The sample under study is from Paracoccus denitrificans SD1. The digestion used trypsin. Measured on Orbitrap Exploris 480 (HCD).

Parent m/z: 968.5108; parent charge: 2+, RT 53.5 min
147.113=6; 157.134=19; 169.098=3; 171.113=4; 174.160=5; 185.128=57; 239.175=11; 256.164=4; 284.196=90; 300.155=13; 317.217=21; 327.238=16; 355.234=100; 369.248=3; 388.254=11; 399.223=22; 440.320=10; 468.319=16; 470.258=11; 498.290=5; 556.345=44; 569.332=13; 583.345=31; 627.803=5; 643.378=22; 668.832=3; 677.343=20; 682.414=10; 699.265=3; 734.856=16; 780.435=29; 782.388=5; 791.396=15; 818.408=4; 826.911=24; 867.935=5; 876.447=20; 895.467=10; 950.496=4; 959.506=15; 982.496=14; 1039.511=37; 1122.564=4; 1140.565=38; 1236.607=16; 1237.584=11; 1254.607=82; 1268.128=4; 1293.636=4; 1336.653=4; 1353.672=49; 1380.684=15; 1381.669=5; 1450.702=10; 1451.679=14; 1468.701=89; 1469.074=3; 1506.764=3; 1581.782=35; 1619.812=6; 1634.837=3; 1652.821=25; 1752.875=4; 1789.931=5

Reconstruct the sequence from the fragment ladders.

The precursor's neutral mass is 1935.007 Da, given m/z 968.5108 and charge 2+.

Start at 19.018 (water plus a proton) and follow the y series from the C-terminus:
y1 147.113: +128.095 = K
y3 317.217: +170.104 = a gap consistent with A + V, or G + L/I
y4 388.254: +71.037 = A
y6 556.345: +168.091 = a gap consistent with A + P
y7 643.378: +87.033 = S
y8 780.435: +137.057 = H
y9 895.467: +115.032 = D
y10 982.496: +87.029 = S
y11 1039.511: +57.015 = G
y12 1140.565: +101.054 = T
y13 1254.607: +114.042 = N
y14 1353.672: +99.065 = V
y15 1468.701: +115.029 = D
y16 1581.782: +113.081 = L/I
y17 1652.821: +71.039 = A
From the end of the y ladder to the whole peptide (MH+): 283.19 = unidentified residues

b series, N-terminal end first, starting from the mass of a proton (1.007):
b2 185.128: +184.121 = a gap consistent with A + L/I
b3 284.196: +99.068 = V
b4 355.234: +71.038 = A
b5 468.319: +113.085 = L/I
b6 583.345: +115.026 = D
b7 682.414: +99.069 = V
b? 1293.636: +611.222 = unidentified residues
b? 1380.684: +87.048 = S
b? 1619.812: +239.128 = unidentified residues
Subtracting water and the last b ion from MH+: 298.19 = unidentified residues

These steps get as far as [184.121]VALDVNTGSDHS[168.091]A[170.104]K, leaving the gaps open. Read L as L or I.

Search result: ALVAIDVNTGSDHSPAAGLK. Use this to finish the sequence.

Gap 184.121 -> AL (184.121)
Gap 168.091 -> PA (168.090)
Gap 170.104 -> GL (170.106)
Whole peptide: calculated 1935.006 Da, measured 1935.007.

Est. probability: 99%
Peak annotations:
m/z 147.113: y1
m/z 317.217: y3
m/z 388.254: y4
m/z 556.345: y6
m/z 643.378: y7
m/z 780.435: y8
m/z 895.467: y9
m/z 982.496: y10
m/z 1039.511: y11
m/z 1140.565: y12
m/z 1254.607: y13
m/z 627.803: y13++
m/z 1353.672: y14
m/z 677.343: y14++
m/z 1468.701: y15
m/z 734.856: y15++
m/z 1581.782: y16
m/z 791.396: y16++
m/z 1652.821: y17
m/z 826.911: y17++
m/z 876.447: y18++
m/z 185.128: b2
m/z 284.196: b3
m/z 355.234: b4
m/z 468.319: b5
m/z 583.345: b6
m/z 682.414: b7
m/z 1293.636: b13
m/z 1380.684: b14
m/z 1619.812: b17
m/z 1122.564: y12-H2O
m/z 1236.607: y13-H2O
m/z 1237.584: y13-NH3
m/z 1336.653: y14-NH3
m/z 668.832: y14-NH3++
m/z 1450.702: y15-H2O
m/z 1451.679: y15-NH3
m/z 782.388: y16-H2O++
m/z 818.408: y17-NH3++
m/z 867.935: y18-NH3++
m/z 157.134: a2
m/z 327.238: a4
m/z 440.320: a5
m/z 959.506: prec-H2O++
m/z 169.098: internal-PA
m/z 171.113: internal-VA
m/z 300.155: internal-AID
m/z 399.223: internal-VAID